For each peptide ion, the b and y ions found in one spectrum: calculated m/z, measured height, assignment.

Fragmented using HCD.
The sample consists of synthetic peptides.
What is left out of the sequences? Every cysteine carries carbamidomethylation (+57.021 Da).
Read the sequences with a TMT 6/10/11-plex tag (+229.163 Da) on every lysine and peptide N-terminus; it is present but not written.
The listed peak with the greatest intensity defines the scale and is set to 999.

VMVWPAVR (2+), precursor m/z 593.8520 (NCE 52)
175.119 929 y1
274.187 70 y2
329.239 779 b1
442.277 230 y4
460.279 999 b2
559.348 519 b3
628.357 40 y5
727.425 20 y6
745.427 90 b4
858.465 20 y7

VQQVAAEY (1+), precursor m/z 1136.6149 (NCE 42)
182.081 10 y1
329.239 789 b1
457.297 999 b2
585.356 759 b3
684.424 210 b4
755.461 90 b5
826.498 20 b6

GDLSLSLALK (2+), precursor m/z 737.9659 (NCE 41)
287.192 80 b1
376.276 889 y1
402.219 999 b2
489.360 450 y2
515.303 240 b3
560.397 470 y3
602.335 539 b4
673.481 170 y4
715.419 430 b5
760.513 380 y5
802.451 659 b6
873.597 60 y6
915.535 360 b7
960.629 230 y7
986.572 569 b8
1073.713 170 y8
1099.656 180 b9

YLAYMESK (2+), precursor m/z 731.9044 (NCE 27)
376.276 250 y1
393.234 999 b1
463.308 619 y2
506.318 779 b2
577.355 809 b3
592.350 360 y3
723.391 769 y4
740.418 440 b4
871.459 190 b5
886.454 460 y5
957.491 519 y6
1000.501 250 b6
1070.575 350 y7
1087.533 70 b7

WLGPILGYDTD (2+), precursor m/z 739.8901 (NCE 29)
235.092 360 y2
350.119 90 y3
416.250 110 b1
529.334 190 b2
586.355 250 b3
683.288 130 y6
683.408 30 b4
796.492 999 b5
909.576 749 b6
966.597 649 b7
1129.661 410 b8
1244.688 300 b9

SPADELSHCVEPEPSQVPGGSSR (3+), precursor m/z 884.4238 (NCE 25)
317.202 30 b1
486.249 30 y10++
533.772 100 b8++
560.279 270 y6
599.297 80 y12++
600.319 80 b4
613.787 340 b9++
659.347 40 y7
663.321 300 b10++
663.818 120 y13++
727.843 999 b11++
729.362 30 b5
776.369 40 b12++
787.406 10 y8
840.890 240 b13++
842.446 40 b6
861.897 70 y16++
874.438 20 y9
905.413 20 y17++
929.478 90 b7
932.933 10 b15++
961.955 20 y18++
971.490 210 y10
996.962 80 b16++
1026.476 40 y19++
1046.496 240 b17++
1066.537 40 b8
1100.533 20 y11
1168.035 30 y22++
1197.586 509 y12
1325.636 10 b10
1326.628 150 y13
1425.697 70 y14
1454.678 50 b11
1585.728 40 y15

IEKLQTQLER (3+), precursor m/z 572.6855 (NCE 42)
175.119 999 y1
304.162 80 y2
343.254 210 b1
415.281 340 b3++
417.246 80 y3
471.823 330 b4++
472.297 190 b2
535.852 390 b5++
545.304 60 y4
586.376 240 b6++
622.880 100 y8++
646.352 90 y5
650.405 260 b7++
687.401 140 y9++
706.948 40 b8++
771.469 110 b9++
774.410 80 y6
829.555 10 b3
887.495 70 y7

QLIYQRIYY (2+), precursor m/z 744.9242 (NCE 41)
182.081 60 y1
345.145 100 y2
358.229 709 b1
471.313 849 b2
516.314 250 b6++
572.856 40 b7++
584.397 999 b3
614.330 90 y4
654.387 20 b8++
742.388 120 y5
747.460 420 b4
875.519 210 b5
905.452 130 y6
1018.536 120 y7
1131.620 190 y8

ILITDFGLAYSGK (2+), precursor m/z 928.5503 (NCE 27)
343.254 999 b1
456.338 999 b2
520.329 333 y3
569.422 999 b3
683.393 333 y4
754.430 333 y5
785.497 999 b5
924.535 333 y7
1071.604 666 y8
1287.678 333 y10

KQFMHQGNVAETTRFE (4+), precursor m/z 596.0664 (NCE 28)
148.060 285 y1
420.243 380 b6+++
439.250 238 b7+++
477.264 999 b8+++
497.301 95 b4++
510.287 619 b9+++
533.966 333 b10+++
552.278 48 y4
565.831 428 b5++
576.980 190 b11+++
629.860 95 b6++
653.325 285 y5
658.371 95 b7++
715.392 190 b8++
764.927 95 b9++
782.368 476 y6
853.405 571 y7
952.473 95 y8
1066.516 48 y9

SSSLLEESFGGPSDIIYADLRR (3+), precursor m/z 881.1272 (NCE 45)
175.119 599 y1
222.656 160 y3++
280.169 30 y4++
317.202 110 b1
331.220 20 y2
397.219 40 y6++
404.234 140 b2
444.304 140 y3
453.761 40 y7++
491.266 599 b3
510.303 70 y8++
559.331 10 y4
604.350 999 b4
630.368 20 y5
717.434 569 b5
793.432 50 y6
846.477 480 b6
906.516 20 y7
975.520 240 b7
1062.552 110 b8
1209.620 30 b9
1266.641 30 b10
1323.663 30 b11

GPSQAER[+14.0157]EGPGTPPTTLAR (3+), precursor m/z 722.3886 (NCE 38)
175.119 589 y1
246.156 60 y2
287.192 210 b1
329.698 40 y6++
359.240 50 y3
378.224 330 y7++
384.244 30 b2
460.288 30 y4
471.276 180 b3
485.269 110 b7++
505.785 40 y10++
549.791 130 b8++
561.336 30 y5
578.301 130 b9++
599.335 450 b4
655.339 130 b11++
658.388 170 y6
670.372 380 b5
683.875 440 y13++
705.862 999 b12++
748.397 20 y14++
754.389 40 b13++
755.441 699 y7
783.915 60 y15++
799.415 679 b6
847.945 30 y16++
853.439 140 b15++
856.489 60 y8
891.461 30 y17++
903.963 280 b16++
913.510 120 y9
939.987 230 y18++
960.505 160 b17++
996.023 240 b18++
1010.563 180 y10
1067.584 290 y11
1196.627 110 y12
1410.718 50 b12

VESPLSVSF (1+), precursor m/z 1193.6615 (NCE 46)
166.086 50 y1
253.118 50 y2
329.239 849 b1
458.281 999 b2
545.313 320 b3
642.366 70 b4
755.450 60 b5
842.482 10 b6